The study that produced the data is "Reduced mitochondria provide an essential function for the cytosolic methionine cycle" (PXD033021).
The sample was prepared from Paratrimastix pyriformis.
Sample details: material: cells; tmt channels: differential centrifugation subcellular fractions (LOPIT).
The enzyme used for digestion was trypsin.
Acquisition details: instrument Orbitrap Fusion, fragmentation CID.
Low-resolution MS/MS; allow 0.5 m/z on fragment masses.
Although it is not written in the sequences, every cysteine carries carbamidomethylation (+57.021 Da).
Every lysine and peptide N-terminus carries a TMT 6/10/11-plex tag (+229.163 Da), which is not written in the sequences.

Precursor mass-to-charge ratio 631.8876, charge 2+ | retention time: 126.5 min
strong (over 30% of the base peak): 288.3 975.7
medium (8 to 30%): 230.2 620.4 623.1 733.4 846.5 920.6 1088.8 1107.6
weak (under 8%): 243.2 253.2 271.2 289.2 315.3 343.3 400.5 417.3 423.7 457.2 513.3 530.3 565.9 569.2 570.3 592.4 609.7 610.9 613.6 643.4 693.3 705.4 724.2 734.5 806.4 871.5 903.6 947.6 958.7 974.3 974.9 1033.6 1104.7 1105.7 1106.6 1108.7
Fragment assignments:
* 271.2 = y2-NH3
* 288.3 = y2
* 315.3 = a1
* 343.3 = b1
* 457.2 = b2
* 530.3 = y4
* 592.4 = a3
* 620.4 = b3
* 623.1 = parent-H2O++
* 643.4 = y5
* 733.4 = b4
* 734.5 = b4 isotope
* 806.4 = y6
* 846.5 = b5
* 920.6 = y7
* 947.6 = a6
* 975.7 = b6
* 1088.8 = b7
Ranked matches:
1. INYLLELR, confident
Elemental formula: C56[13C]4H100N13[15N]O15; Precursor error: +0.7 ppm; Share of listed intensity explained: 78%; Backbone bonds with an ion: 7 of 7; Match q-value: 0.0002; Protein match: Glutamate dehydrogenase (PAPYR_6291, A0ABQ8UHX7); Protein's organism: Paratrimastix pyriformis